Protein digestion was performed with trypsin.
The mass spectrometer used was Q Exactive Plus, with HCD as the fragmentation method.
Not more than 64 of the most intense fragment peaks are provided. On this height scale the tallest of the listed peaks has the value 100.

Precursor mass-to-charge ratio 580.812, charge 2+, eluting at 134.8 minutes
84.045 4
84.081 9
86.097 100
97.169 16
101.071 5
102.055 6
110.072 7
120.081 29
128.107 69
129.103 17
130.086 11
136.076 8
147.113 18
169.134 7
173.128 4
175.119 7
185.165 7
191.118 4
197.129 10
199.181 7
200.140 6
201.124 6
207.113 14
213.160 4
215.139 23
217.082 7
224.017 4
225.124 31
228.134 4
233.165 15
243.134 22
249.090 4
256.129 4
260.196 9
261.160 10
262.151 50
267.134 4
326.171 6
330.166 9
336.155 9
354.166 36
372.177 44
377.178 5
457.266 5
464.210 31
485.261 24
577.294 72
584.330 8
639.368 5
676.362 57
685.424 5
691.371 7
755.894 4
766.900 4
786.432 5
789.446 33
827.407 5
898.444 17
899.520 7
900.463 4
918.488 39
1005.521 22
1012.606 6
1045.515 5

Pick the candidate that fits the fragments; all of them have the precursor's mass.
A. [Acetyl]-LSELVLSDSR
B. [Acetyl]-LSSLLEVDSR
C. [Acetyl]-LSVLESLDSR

A = [Acetyl]-LSELVLSDSR.

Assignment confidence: strong
Peak identities: y1 at 175.119, y2 at 262.151, y3 at 377.178, y4 at 464.210, y5 at 577.294, y6 at 676.362, y7 at 789.446, y8 at 918.488, y9 at 1005.521, b2 at 243.134, b3 at 372.177, b4 at 485.261, b5 at 584.330, b2-H2O at 225.124, b3-H2O at 354.166, a1 at 128.107, a2 at 215.139, a4 at 457.266, internal-LS-CO at 173.128, internal-LV-CO at 185.165, internal-LS at 201.124, internal-LV at 213.160, internal-SE at 217.082, internal-SEL at 330.166, immonium E-H2O at 84.045, immonium L/I at 86.097, immonium E at 102.055